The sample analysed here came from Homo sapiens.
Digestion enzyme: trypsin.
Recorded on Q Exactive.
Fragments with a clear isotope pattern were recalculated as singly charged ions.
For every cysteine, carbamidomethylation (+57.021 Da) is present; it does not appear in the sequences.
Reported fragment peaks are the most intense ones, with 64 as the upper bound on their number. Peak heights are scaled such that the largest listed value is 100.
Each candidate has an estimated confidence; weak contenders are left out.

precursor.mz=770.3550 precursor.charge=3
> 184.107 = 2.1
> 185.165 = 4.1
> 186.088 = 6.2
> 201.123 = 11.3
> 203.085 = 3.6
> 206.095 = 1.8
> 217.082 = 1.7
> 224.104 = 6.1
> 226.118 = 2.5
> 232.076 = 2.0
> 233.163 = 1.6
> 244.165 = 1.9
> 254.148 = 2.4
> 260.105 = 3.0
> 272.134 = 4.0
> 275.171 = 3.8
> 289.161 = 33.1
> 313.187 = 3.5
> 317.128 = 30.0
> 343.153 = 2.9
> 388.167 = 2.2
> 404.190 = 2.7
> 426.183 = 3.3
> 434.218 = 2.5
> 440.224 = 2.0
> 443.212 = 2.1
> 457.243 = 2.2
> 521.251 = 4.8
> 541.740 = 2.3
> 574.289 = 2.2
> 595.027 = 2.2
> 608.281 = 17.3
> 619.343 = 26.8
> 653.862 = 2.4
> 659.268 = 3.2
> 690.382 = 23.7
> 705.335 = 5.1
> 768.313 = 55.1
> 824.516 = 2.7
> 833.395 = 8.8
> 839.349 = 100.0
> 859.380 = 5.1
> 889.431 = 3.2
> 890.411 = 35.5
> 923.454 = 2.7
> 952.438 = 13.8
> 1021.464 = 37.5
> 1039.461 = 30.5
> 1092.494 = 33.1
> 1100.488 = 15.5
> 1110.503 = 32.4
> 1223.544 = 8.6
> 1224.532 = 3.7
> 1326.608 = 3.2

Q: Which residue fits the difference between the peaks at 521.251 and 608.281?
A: Between the peaks lies a gap of 87.030, matching serine (S), for which the residue mass is 87.032.

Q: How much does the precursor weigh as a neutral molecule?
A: Evaluating 3 × (m/z − 1.00728) gives 2308.043 Da.

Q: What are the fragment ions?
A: {"186.088": "int GQ", "201.123": "b2+", "217.082": "int SE", "232.076": "int AC", "260.105": "int CV", "434.218": "y3+", "457.243": "b5+", "521.251": "y4+", "608.281": "y5+", "768.313": "y6+", "839.349": "y7+", "859.380": "b9+", "952.438": "y8+", "1021.464": "y9-H2O+", "1039.461": "y9+", "1092.494": "y10-H2O+", "1100.488": "b12+", "1110.503": "y10+"}

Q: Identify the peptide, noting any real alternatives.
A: SLGQASEADPSGVASIACSSCVR
Confidence: 99%

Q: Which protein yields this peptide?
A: Apoptosis regulatory protein Siva (SIVA1, O15304), residues 97 to 119.

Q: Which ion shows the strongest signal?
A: The ion y7+ gives the peak at m/z 839.349; it corresponds to the last 7 residues (ACSSCVR), charge 1+.

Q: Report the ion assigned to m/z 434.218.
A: m/z 434.218 is identified as y3+, representing the last 3 residues (CVR), charge 1+.

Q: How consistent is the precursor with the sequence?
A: m/z calculated: 770.3547. Resulting error: +0.4 ppm.